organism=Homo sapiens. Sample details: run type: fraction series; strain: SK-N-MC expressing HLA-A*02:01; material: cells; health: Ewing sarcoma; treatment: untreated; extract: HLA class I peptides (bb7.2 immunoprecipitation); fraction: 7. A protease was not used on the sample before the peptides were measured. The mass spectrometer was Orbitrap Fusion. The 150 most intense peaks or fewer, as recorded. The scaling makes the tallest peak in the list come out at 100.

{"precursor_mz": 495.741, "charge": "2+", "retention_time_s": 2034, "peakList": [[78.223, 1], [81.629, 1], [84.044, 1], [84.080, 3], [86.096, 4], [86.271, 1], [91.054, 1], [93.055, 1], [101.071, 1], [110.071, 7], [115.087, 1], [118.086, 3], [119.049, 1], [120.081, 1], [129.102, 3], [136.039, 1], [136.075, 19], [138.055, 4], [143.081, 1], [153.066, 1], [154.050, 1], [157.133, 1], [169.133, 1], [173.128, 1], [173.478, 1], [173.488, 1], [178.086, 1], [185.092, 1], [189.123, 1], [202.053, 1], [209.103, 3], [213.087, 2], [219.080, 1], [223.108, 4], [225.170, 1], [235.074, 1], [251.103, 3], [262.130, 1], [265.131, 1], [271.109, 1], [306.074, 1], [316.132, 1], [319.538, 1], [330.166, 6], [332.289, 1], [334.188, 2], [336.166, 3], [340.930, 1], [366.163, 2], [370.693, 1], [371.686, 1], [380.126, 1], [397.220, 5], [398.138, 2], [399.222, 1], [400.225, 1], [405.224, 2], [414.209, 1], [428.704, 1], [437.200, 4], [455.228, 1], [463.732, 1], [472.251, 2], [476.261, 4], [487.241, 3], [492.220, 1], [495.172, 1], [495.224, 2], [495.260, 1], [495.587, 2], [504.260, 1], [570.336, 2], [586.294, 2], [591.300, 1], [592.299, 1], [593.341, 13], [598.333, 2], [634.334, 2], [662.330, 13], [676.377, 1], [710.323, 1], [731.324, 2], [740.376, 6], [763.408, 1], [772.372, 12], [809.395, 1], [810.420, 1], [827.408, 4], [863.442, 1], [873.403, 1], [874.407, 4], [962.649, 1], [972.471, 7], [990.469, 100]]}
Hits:
  YSM[+15.9949]PVHAAV [99%]
Modified residues: oxidation on M3 | Molecular formula: C44H67N11O13S | Matched intensity: 60% | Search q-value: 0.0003 | Source protein: Helicase-like transcription factor (HLTF, Q14527) | Residues: 195-203 | Protein's organism: Homo sapiens | Observed mass: 989.467 Da
Fragment matches: 110.071 imm. H; 118.086 y1; 136.075 imm. Y; 189.123 y2; 223.108 a2; 251.103 b2; 334.188 int. PVH; 366.163 b6++; 370.693 y7++; 380.126 b3-H2O; 397.220 y4; 398.138 b3; 405.224 int. PVHA; 414.209 y8++; 437.200 b8++; 476.261 int. PVHAA; 593.341 y6; 676.377 y7-CH4SO; 731.324 b6; 740.376 y7; 763.408 y8-CH4SO; 809.395 y8-H2O; 827.408 y8; 990.469 p